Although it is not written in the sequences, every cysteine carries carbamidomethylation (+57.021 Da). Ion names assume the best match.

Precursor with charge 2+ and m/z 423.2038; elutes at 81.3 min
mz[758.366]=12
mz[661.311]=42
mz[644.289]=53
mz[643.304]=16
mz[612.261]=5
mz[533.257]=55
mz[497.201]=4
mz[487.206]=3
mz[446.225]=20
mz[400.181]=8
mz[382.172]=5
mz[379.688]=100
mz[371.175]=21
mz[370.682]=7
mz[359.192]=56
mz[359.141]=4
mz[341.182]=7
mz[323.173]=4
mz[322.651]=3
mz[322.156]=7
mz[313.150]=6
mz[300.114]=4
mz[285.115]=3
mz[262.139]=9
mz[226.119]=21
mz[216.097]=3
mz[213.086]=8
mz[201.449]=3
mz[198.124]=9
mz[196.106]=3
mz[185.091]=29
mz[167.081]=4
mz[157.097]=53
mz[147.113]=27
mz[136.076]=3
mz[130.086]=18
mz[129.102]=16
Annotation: 129.102 y1-H2O, 130.086 y1-NH3, 147.113 y1, 157.097 a2, 167.081 b2-H2O, 185.091 b2, 198.124 int. PQ-CO, 213.086 int. PD, 216.097 int. QS, 226.119 int. PQ, 262.139 y2, 313.150 b3, 322.156 y6-H2O^2+, 322.651 y6-NH3^2+, 341.182 y3-H2O, 359.192 y3, 370.682 y7-H2O^2+, 371.175 y7-NH3^2+, 379.688 y7^2+, 382.172 b4-H2O, 400.181 b4, 446.225 y4, 487.206 b5, 533.257 y5, 612.261 int. PQSSPD, 643.304 y6-H2O, 644.289 y6-NH3, 661.311 y6, 758.366 y7
Call: SPQSSPDK
Certainty: 99%
Monoisotopic mass: 844.3927 Da
Explained intensity: 96%
Bond coverage: 7 of 7
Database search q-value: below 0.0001
Taxon: Homo sapiens
Neutral mass: 844.393 Da
Peptide ends: one end was not made by the enzyme
Residues whose order the peaks leave open: none

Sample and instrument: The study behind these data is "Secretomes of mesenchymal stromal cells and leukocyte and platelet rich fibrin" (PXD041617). The analysed material came from Homo sapiens. Digestion protease: trypsin. MS instrument: LTQ Orbitrap Elite | fragmentation: HCD.